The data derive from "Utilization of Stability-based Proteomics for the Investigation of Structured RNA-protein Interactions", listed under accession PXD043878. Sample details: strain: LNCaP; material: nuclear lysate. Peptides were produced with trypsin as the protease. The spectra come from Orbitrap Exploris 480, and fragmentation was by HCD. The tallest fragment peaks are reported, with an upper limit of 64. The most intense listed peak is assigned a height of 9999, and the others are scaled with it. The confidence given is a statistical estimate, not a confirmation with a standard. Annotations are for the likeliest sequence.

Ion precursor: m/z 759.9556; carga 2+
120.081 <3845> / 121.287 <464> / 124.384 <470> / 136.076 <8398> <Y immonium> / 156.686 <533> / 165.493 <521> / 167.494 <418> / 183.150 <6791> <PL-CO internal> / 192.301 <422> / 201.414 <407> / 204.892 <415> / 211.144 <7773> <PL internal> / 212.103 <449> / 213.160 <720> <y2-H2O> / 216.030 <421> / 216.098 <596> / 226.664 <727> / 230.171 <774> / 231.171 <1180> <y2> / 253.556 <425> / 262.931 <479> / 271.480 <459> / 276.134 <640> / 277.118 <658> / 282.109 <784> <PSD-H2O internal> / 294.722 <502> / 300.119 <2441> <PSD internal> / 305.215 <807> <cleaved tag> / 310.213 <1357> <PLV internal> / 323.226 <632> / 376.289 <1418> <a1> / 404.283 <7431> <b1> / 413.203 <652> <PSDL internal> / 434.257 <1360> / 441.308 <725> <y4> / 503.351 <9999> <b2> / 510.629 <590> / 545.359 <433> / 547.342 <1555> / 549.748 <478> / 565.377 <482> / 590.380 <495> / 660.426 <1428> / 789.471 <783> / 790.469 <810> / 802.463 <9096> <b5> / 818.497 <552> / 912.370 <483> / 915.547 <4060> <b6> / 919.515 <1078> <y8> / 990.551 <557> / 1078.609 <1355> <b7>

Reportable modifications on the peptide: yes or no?
Yes, it is modified: a TMTpro tag on the N-terminus.

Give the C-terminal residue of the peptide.
Leucine or isoleucine, symbol L/I.

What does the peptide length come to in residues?
The peptide has 11 residues.

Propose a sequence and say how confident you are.
- [+304.2071]-VVPSDLYPLVL (prob. 0.99)